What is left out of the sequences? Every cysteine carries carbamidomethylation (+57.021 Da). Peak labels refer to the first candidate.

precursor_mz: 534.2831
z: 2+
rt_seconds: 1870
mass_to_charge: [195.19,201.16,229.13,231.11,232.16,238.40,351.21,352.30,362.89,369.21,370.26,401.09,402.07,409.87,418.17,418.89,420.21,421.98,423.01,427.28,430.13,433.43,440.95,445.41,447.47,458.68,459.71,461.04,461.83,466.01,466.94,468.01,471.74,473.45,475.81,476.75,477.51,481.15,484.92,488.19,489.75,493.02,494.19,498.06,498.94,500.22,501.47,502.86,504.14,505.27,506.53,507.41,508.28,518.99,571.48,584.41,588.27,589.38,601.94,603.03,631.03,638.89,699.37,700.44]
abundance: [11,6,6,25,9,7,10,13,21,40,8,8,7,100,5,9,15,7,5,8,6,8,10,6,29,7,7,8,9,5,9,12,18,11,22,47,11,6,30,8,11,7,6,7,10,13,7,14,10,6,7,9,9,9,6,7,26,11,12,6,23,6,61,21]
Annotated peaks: a2 201.16, b2 229.13, y4-H2O 351.21, y7^2+ 362.89, y4 369.21, y4 isotope 370.26, y8^2+ 420.21, y9^2+ 476.75, b4 500.22, b5 571.48, b6 699.37, b6 isotope 700.44
Candidate peptides: {"DLDRAKHGGV": "secure"}
Mods: none
Calculated mass: 1066.5520 Da
Error: -0.3 ppm
Measured neutral mass: 1066.552 Da
Residues whose order the peaks leave open: H7-V10

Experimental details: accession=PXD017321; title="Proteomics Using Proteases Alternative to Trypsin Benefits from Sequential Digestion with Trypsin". The analysed material came from Schizosaccharomyces pombe OY26. Recorded for this sample: strain: oy26; material: whole cell lysate; extract: in-gel digest with AspN. Protein cleavage by Asp-N. The measurements used LTQ Orbitrap Elite as the mass spectrometer and CID for fragmentation. Expect fragment mass errors of up to 0.5 m/z.